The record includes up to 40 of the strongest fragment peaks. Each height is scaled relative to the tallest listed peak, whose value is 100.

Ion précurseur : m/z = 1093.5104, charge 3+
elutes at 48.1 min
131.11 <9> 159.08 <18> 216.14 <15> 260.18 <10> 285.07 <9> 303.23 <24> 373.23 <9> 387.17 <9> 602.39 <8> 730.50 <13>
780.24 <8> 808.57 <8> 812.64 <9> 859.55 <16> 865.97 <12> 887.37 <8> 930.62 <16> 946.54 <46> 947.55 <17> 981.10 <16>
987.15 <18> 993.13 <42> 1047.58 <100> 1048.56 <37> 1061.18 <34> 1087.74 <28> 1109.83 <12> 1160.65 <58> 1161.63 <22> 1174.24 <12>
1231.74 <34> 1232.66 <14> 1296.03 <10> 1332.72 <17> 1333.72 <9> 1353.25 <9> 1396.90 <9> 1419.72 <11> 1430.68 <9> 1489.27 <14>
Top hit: SAGSPSSDQDEKQLGQDESTAITSEQNDILK
Conf.: confident, 99%
Molecular formula: C132H216N38O59; Calculated monoisotopic mass: 3277.5070 Da; Matched intensity: 86%; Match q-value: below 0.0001; Organism: Mus musculus; Measured neutral mass: 3277.509 Da; Order taken from the database: S1-A2, P5-S6, Q9-D10, K12-L14, G15-Q16, N27-D28, L30-K31
Annotated peaks: 260.18: y2; 373.23: y3; 602.39: y5; 730.50: y6; 859.55: y7; 946.54: y8; 1047.58: y9; 1160.65: y10; 1231.74: y11; 1332.72: y12; 1419.72: y13; 1109.83: y20++; 1174.24: y21++; 1296.03: y23++; 1353.25: y24++; 1396.90: y25++; 993.13: y27+++; 159.08: b2; 216.14: b3; 303.23: b4; 1430.68: b14; 808.57: b16++; 865.97: b17++; 930.62: b18++; 887.37: y16-H2O++; 285.07: b4-H2O; 131.11: a2; 1087.74: precursor-H2O+++; 947.55: y8 isotope; 1048.56: y9 isotope; 1161.63: y10 isotope; 1232.66: y11 isotope; 1333.72: y12 isotope

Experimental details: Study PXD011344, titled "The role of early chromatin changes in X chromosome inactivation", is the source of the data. The sample material stems from Mus musculus. The sample: strain: TX1072 female embryonic stem cell line or derived clone; material: embryonic stem cell nuclear extract; extract: anti-FLAG immunoprecipitation, on-bead digest. enzyme=trypsin. The instrument was Orbitrap Fusion, and the fragmentation method was HCD. Fragment masses are of low resolution, good to about 0.5 m/z.